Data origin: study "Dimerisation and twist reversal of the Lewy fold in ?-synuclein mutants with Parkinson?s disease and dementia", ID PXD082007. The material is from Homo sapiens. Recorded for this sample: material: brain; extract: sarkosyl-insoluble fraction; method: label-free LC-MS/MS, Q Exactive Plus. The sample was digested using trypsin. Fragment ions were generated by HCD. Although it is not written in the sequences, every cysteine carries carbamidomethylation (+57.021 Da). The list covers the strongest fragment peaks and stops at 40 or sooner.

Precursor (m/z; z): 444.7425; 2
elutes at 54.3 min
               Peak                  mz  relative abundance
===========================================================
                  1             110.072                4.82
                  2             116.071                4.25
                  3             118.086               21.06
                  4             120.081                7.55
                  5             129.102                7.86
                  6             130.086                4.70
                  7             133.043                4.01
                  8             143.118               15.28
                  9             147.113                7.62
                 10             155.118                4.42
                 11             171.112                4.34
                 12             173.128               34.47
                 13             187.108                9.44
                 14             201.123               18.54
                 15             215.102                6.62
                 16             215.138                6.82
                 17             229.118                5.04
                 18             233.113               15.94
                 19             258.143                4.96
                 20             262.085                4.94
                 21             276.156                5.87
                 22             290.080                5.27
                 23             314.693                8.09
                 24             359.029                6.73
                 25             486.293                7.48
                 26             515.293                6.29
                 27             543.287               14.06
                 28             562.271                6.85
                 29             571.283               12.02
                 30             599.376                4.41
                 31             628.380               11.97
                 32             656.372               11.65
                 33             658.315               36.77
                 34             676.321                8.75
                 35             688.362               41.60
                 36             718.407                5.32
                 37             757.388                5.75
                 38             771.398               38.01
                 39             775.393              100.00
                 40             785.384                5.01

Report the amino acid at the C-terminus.
Valine (V).

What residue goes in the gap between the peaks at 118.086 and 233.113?
The gap amounts to 115.027; the matching residue is aspartate (D) at residue mass 115.027.

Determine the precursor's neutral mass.
First m/z − 1.00728, then × 2: 887.470 Da.

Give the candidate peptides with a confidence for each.
LSGREIDV - strong, 85%; or ISGREIDV - very weak, 15%
The sequence fits with Ile and with Leu.

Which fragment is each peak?
* 118.09 = y(1)
* 173.13 = a(2)
* 201.12 = b(2)
* 215.10 = y(2)-H2O
* 229.12 = int. ID
* 233.11 = y(2)
* 258.14 = b(3)
* 515.29 = a(5)
* 543.29 = b(5)
* 628.38 = a(6)
* 656.37 = b(6)
* 688.36 = y(6)
* 757.39 = y(7)-H2O
* 771.40 = b(7)
* 775.39 = y(7)

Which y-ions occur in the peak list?
y1, y2, y6 and y7.

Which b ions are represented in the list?
b2, b3, b5, b6 and b7.

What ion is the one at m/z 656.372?
m/z: 656.372 | Ion: b(6) | Description: the first 6 residues (LSGREI), charge 1+